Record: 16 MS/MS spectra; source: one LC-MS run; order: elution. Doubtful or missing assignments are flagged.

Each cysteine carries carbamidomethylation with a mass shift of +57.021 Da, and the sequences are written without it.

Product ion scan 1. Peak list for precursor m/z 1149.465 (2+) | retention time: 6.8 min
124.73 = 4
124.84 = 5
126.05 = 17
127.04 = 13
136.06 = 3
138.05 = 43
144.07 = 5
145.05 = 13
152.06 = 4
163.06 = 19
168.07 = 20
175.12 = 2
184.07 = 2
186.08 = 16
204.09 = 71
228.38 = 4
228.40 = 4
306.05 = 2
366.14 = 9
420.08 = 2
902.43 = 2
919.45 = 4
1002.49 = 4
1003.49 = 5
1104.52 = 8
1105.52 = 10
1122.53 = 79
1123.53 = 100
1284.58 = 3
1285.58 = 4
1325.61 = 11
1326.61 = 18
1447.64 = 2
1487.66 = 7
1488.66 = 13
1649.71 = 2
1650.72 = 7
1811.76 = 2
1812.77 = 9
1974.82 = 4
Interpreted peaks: none made
Proposed peptide: none found

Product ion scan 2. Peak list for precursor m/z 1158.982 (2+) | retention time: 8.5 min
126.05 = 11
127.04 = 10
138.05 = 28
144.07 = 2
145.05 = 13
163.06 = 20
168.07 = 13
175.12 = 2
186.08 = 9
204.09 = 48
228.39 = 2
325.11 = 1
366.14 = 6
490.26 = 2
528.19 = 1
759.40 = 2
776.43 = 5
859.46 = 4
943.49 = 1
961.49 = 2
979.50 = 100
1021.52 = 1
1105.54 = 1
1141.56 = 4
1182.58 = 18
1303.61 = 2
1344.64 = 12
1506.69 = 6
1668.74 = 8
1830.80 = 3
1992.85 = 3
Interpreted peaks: none made
Proposed peptide: unidentified

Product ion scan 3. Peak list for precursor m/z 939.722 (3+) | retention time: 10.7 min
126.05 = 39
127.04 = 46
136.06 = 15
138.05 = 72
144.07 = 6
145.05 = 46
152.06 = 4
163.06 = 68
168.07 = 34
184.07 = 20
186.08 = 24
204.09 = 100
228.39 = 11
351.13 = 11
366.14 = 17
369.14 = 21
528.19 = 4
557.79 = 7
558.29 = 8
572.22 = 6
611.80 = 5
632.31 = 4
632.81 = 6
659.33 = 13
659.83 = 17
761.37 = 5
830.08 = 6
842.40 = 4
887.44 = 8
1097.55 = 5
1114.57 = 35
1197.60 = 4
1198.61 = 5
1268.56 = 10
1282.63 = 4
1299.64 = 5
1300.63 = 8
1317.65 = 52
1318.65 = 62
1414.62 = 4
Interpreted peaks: none made
Proposed peptide: no peptide assigned

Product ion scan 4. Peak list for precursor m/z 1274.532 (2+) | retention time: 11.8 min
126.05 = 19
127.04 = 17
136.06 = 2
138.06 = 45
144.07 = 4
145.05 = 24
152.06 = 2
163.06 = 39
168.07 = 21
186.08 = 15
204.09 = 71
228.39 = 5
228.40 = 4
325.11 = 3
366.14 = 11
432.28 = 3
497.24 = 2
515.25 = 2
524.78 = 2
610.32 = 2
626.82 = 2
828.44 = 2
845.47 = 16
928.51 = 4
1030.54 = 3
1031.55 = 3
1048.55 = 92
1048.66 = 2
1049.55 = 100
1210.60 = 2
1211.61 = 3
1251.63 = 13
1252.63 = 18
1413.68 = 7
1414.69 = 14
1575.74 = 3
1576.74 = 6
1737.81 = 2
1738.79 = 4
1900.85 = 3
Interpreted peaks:
- y4, 432.28
- b5, 515.25
- b5-H2O, 497.24
- b6-H2O, 610.32
- ox HexNAc fragment, 138.06
- ox HexNAc fragment, 144.07
- ox HexNAc-2H2O, 168.07
- ox HexNAc-H2O, 186.08
- ox HexNAc, 204.09
- ox HexHexNAc, 366.14
- Y1^2+, 524.78
- Y0, 845.47
- Y1, 1048.55
- Y2, 1251.63
- Y3, 1413.68
- Y4, 1575.74
- Y5, 1737.81
- Y1 iso1, 1049.55
- Y2 iso1, 1252.63
Proposed peptide: AIN[Glycan:HexNAc2Hex8]DTIAK (90%)
Modified residues: an N-glycan of composition HexNAc2Hex8 on N3
Matched intensity: 72%
Backbone bonds with an ion: 2 of 7
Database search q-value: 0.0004

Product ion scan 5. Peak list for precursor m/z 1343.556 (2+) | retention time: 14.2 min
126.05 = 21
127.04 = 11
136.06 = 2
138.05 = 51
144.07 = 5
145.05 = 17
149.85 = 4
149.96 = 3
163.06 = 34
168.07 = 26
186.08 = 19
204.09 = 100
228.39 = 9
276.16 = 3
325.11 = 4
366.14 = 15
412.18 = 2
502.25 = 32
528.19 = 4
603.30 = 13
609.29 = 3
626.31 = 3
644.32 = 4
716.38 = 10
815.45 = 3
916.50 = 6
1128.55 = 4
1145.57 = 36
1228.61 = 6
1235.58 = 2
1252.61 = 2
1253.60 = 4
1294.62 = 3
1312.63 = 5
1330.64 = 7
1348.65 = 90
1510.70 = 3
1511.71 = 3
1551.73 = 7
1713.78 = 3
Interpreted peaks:
- y2 +EK, 276.16
- y4 +PE, 502.25
- y5 +T, 603.30
- y6 +L, 716.38
- y7 +V, 815.45
- y8 +T, 916.50
- b6, 644.32
- b4-H2O, 412.18
- b6-H2O, 626.31
- ox HexNAc fragment, 138.05
- ox HexNAc fragment, 144.07
- ox HexNAc-2H2O, 168.07
- ox HexNAc-H2O, 186.08
- ox HexNAc, 204.09
- ox HexHexNAc, 366.14
- ox Hex2HexNAc, 528.19
- Y0, 1145.57
- Y1, 1348.65
- Y2, 1551.73
- Y3, 1713.78
Proposed peptide: N[Glycan:HexNAc2Hex7]DTVLTPEEK (90%)
Modified residues: an N-glycan of composition HexNAc2Hex7 on N1
Matched intensity: 74%
Backbone bonds with an ion: 6 of 9
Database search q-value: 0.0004

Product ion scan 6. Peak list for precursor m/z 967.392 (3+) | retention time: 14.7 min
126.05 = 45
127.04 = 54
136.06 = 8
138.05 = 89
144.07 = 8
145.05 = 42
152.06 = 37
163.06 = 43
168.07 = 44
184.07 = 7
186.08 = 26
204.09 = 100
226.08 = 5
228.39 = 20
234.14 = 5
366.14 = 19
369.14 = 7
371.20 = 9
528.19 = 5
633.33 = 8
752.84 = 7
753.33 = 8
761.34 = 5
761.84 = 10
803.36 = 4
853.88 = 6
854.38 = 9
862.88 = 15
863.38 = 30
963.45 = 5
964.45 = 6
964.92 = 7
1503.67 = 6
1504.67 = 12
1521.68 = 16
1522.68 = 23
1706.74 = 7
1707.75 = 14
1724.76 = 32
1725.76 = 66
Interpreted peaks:
- y2 +SK, 234.14
- y3 +H, 371.20
- y5 +YV, 633.33
- y9, 963.45
- ox HexNAc fragment, 138.05
- ox HexNAc fragment, 144.07
- ox HexNAc-2H2O, 168.07
- ox HexNAc-H2O, 186.08
- ox HexNAc, 204.09
- ox HexHexNAc, 366.14
- ox Hex2HexNAc, 528.19
- Y0^2+, 761.34
- Y1^2+, 862.88
- Y0, 1521.68
- Y1, 1724.76
- Y1^2+ iso1, 863.38
- Y0 iso1, 1522.68
Proposed peptide: ESLDN[Glycan:HexNAc2Hex6]GSADYVHSK (90%)
Modified residues: an N-glycan of composition HexNAc2Hex6 on N5
Matched intensity: 51%
Backbone bonds with an ion: 4 of 13
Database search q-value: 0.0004

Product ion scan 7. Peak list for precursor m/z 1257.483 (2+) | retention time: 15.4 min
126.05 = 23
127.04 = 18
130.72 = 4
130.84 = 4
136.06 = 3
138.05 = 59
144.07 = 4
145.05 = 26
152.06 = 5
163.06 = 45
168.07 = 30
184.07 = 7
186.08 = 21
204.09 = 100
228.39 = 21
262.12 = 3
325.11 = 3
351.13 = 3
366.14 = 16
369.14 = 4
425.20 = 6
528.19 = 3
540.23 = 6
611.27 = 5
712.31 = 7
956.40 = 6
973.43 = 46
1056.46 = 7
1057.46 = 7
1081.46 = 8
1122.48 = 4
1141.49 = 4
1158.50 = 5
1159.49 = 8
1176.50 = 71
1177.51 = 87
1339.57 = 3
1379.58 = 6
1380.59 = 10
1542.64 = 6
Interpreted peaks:
- y3 +YDK, 425.20
- y4 +D, 540.23
- y5 +A, 611.27
- y6 +T, 712.31
- b2 +NF, 262.12
- ox HexNAc fragment, 138.05
- ox HexNAc fragment, 144.07
- ox HexNAc-2H2O, 168.07
- ox HexNAc-H2O, 186.08
- ox HexNAc, 204.09
- ox HexHexNAc, 366.14
- ox Hex2HexNAc, 528.19
- Y0, 973.43
- Y1, 1176.50
- Y2, 1379.58
- Y1 iso1, 1177.51
- Y2 iso1, 1380.59
Proposed peptide: N[Glycan:HexNAc2Hex7]FTADYDK (90%)
Modified residues: an N-glycan of composition HexNAc2Hex7 on N1
Matched intensity: 68%
Backbone bonds with an ion: 4 of 7
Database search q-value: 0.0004

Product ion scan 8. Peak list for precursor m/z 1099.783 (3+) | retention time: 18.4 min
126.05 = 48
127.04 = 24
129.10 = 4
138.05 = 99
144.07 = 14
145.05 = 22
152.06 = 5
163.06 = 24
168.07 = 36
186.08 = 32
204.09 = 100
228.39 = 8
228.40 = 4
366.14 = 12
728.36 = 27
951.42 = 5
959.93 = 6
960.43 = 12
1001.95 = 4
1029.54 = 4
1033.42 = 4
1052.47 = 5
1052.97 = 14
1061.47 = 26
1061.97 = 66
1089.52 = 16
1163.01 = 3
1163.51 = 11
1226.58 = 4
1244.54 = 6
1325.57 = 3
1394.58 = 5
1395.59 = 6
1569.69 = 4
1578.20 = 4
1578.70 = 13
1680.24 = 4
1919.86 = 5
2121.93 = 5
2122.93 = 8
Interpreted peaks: none made
Proposed peptide: unidentified

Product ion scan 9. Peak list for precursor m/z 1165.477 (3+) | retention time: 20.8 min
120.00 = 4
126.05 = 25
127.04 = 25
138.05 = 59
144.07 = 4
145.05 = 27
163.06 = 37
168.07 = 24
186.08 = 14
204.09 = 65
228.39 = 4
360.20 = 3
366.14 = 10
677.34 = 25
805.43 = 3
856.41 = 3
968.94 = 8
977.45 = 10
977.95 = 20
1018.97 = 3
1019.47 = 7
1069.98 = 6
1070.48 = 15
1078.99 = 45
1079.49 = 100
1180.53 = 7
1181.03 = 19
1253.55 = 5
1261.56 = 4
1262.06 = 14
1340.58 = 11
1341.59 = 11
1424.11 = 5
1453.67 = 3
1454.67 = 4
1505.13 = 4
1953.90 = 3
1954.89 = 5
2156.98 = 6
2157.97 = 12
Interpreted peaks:
- y4, 360.20
- y7 +PGY, 677.34
- y8 +K, 805.43
- y11 +CQC, 1253.55
- y12 +S, 1340.58
- y13 +I, 1453.67
- ox HexNAc fragment, 138.05
- ox HexNAc fragment, 144.07
- ox HexNAc-2H2O, 168.07
- ox HexNAc-H2O, 186.08
- ox HexNAc, 204.09
- ox HexHexNAc, 366.14
- Y0^2+, 977.45
- Y1^2+, 1078.99
- Y2^2+, 1180.53
- Y3^2+, 1261.56
- Y0, 1953.90
- Y1, 2156.98
- Y0^2+ iso1, 977.95
- Y1^2+ iso1, 1079.49
- Y2^2+ iso1, 1181.03
- y12 iso1, 1341.59
- y13 iso1, 1454.67
- Y0 iso1, 1954.89
- Y1 iso1, 2157.97
Proposed peptide: EN[Glycan:HexNAc2Hex7]GSLISCQCKPGYGGAR (90%)
Modified residues: an N-glycan of composition HexNAc2Hex7 on N2
Matched intensity: 72%
Backbone bonds with an ion: 6 of 17
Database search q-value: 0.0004

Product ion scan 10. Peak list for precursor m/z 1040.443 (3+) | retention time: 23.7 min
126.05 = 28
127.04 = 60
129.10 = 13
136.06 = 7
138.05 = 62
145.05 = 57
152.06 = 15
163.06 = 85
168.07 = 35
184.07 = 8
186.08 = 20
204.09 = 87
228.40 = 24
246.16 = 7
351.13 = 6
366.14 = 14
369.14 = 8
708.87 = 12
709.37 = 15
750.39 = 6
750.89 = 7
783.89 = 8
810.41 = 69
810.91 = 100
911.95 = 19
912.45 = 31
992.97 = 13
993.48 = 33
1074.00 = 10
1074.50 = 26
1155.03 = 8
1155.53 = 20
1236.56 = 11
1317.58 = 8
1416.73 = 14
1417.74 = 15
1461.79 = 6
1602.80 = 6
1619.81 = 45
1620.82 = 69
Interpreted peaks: none made
Proposed peptide: no reliable match

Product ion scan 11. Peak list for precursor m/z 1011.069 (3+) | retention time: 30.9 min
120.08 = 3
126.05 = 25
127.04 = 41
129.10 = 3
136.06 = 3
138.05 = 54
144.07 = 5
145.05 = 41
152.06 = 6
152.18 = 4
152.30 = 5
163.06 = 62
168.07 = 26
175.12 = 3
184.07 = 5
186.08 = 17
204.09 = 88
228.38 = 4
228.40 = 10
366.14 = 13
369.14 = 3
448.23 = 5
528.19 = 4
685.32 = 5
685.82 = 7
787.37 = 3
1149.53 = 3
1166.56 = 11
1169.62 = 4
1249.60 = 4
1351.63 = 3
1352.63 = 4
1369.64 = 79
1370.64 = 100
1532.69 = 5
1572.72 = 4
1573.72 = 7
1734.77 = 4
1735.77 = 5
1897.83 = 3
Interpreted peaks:
- y1 +R, 175.12
- y3 +SW, 448.23
- ox HexNAc fragment, 138.05
- ox HexNAc fragment, 144.07
- ox HexNAc-2H2O, 168.07
- ox HexNAc-H2O, 186.08
- ox HexNAc, 204.09
- ox HexHexNAc, 366.14
- ox Hex2HexNAc, 528.19
- Y1^2+, 685.32
- Y0, 1166.56
- Y1, 1369.64
- Y2, 1572.72
- Y3, 1734.77
- imm F, 120.08
- Y1^2+ iso1, 685.82
- Y1 iso1, 1370.64
- Y2 iso1, 1573.72
- Y3 iso1, 1735.77
Proposed peptide: FTQIN[Glycan:HexNAc2Hex9]DSWR (90%)
Modified residues: an N-glycan of composition HexNAc2Hex9 on N5
Matched intensity: 65%
Backbone bonds with an ion: 2 of 8
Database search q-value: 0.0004

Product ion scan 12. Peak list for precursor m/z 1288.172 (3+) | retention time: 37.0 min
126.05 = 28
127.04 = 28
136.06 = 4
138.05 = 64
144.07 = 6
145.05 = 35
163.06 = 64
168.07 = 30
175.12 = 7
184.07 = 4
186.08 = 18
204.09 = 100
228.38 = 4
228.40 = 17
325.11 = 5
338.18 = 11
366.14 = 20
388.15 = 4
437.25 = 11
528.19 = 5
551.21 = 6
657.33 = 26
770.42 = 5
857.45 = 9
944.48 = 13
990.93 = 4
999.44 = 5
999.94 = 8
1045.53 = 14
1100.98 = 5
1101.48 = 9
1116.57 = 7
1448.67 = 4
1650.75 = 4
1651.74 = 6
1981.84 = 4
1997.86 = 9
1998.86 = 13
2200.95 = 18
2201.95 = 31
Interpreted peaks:
- y1 +R, 175.12
- y2 +Y, 338.18
- y3 +V, 437.25
- y5 +GY, 657.33
- y6 +I, 770.42
- y7 +S, 857.45
- y8 +S, 944.48
- y9 +T, 1045.53
- y10 +A, 1116.57
- b4, 388.15
- b5 +Y, 551.21
- ox HexNAc fragment, 138.05
- ox HexNAc fragment, 144.07
- ox HexNAc-2H2O, 168.07
- ox HexNAc-H2O, 186.08
- ox HexNAc, 204.09
- ox HexHexNAc, 366.14
- ox Hex2HexNAc, 528.19
- Y0^2+, 999.44
- Y1^2+, 1100.98
- Y0, 1997.86
- Y1, 2200.95
- Y0^2+ iso1, 999.94
- Y1^2+ iso1, 1101.48
- Y0 iso1, 1998.86
- Y1 iso1, 2201.95
Proposed peptide: DTGNYGCN[Glycan:HexNAc2Hex9]ATSSIGYVYR (90%)
Modified residues: an N-glycan of composition HexNAc2Hex9 on N8
Matched intensity: 68%
Backbone bonds with an ion: 11 of 17
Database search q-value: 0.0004

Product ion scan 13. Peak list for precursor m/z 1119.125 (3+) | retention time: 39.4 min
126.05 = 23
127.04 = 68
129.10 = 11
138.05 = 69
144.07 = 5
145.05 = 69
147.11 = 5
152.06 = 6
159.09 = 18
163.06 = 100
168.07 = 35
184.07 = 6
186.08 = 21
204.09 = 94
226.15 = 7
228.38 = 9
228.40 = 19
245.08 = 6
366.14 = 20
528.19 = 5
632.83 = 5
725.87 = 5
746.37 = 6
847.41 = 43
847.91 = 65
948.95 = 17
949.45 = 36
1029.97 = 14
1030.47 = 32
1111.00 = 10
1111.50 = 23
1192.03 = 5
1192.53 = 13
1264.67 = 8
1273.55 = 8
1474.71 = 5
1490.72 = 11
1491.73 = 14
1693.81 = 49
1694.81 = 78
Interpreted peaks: none made
Proposed peptide: no peptide assigned

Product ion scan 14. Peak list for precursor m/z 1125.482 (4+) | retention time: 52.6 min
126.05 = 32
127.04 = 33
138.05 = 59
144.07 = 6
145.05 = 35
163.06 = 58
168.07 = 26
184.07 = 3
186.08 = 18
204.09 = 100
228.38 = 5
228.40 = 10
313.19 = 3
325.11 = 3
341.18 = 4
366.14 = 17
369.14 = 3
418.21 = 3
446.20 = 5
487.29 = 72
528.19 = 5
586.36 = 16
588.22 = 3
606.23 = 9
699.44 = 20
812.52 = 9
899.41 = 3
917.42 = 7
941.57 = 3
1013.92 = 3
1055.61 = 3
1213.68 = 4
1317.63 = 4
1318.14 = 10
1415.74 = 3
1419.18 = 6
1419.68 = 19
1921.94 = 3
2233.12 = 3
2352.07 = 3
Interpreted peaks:
- y5, 487.29
- y6 +V, 586.36
- y7 +L, 699.44
- y8 +I, 812.52
- y9 +E, 941.57
- y10 +N, 1055.61
- y12 +GT, 1213.68
- y14 +SD, 1415.74
- b5, 446.20
- b6 +C, 606.23
- b9 +PTI, 917.42
- b6-H2O, 588.22
- b9-H2O, 899.41
- a5, 418.21
- ox HexNAc fragment, 138.05
- ox HexNAc fragment, 144.07
- ox HexNAc-2H2O, 168.07
- ox HexNAc-H2O, 186.08
- ox HexNAc, 204.09
- ox HexHexNAc, 366.14
- ox Hex2HexNAc, 528.19
- Y0^2+, 1317.63
- Y1^2+, 1419.18
- int. VPSG, 341.18
- Y0^2+ iso1, 1318.14
- Y1^2+ iso1, 1419.68
Proposed peptide: SGPGFCPTIN[Glycan:HexNAc2Hex9]STSDGTNEILVPSGVK (90%)
Modified residues: an N-glycan of composition HexNAc2Hex9 on N10
Matched intensity: 69%
Backbone bonds with an ion: 11 of 25
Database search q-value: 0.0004

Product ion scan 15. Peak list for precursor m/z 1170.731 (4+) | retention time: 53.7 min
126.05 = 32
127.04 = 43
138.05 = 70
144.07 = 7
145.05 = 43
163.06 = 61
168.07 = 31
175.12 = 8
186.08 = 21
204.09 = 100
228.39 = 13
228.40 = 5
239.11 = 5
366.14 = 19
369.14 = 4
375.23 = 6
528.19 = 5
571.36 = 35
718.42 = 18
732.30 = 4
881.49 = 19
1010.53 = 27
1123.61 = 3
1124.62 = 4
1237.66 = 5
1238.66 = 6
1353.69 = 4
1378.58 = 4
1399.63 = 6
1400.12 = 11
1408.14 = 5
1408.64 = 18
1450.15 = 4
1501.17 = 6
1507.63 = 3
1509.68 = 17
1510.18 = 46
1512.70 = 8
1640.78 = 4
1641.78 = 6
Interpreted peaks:
- y1 +R, 175.12
- y3 +TV, 375.23
- y5 +PV, 571.36
- y6 +F, 718.42
- y7 +Y, 881.49
- y8 +E, 1010.53
- y9 +I, 1123.61
- y10 +N, 1237.66
- y12 +CD, 1512.70
- y13 +Q, 1640.78
- b2 +TH, 239.11
- b6, 732.30
- ox HexNAc fragment, 138.05
- ox HexNAc fragment, 144.07
- ox HexNAc-2H2O, 168.07
- ox HexNAc-H2O, 186.08
- ox HexNAc, 204.09
- ox HexHexNAc, 366.14
- ox Hex2HexNAc, 528.19
- Y0^2+, 1408.14
- Y1^2+, 1509.68
- y9 iso1, 1124.62
- y10 iso1, 1238.66
- Y1^2+ iso1, 1510.18
- y13 iso1, 1641.78
Proposed peptide: THDNTYN[Glycan:HexNAc2Hex9]DTLQCDNIEYFPVTVR (90%)
Modified residues: an N-glycan of composition HexNAc2Hex9 on N7
Matched intensity: 65%
Backbone bonds with an ion: 12 of 22
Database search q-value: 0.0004

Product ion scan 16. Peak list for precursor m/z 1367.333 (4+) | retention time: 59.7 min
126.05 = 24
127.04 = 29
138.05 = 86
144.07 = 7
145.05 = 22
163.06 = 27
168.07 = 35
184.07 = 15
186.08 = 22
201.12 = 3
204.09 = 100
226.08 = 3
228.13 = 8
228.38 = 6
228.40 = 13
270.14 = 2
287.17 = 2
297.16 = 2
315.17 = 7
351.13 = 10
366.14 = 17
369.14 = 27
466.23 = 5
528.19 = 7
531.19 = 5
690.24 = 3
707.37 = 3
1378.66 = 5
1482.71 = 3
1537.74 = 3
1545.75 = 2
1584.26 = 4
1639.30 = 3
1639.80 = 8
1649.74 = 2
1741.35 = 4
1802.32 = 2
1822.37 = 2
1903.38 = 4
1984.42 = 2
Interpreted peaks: none made
Proposed peptide: no reliable match

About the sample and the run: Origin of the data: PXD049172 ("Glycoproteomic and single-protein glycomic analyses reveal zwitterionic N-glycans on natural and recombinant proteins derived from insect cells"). Organisms in this study: Spodoptera frugiperda and Trichoplusia ni. Qualitative glycoproteomic survey of the native N-glycoproteome of insect cell lines used for recombinant protein production, looking for non-human glycan features such as phosphorylcholine and glucuronic acid. Whole-cell tryptic digests were enriched for glycopeptides by ion-pairing HILIC, and individual fractions were analysed by LC-MS/MS. These runs are fractions of a single pooled Sf9 sample. Recorded for this sample: strain: Sf9; material: whole cell lysate; medium: IPL-41 medium without additives; time: 4 days; extract: tryptic glycopeptides, IP-HILIC enriched; fraction: IP-HILIC fraction 37. The peptides result from digestion with trypsin. The instrument in this experiment was Orbitrap Exploris 480.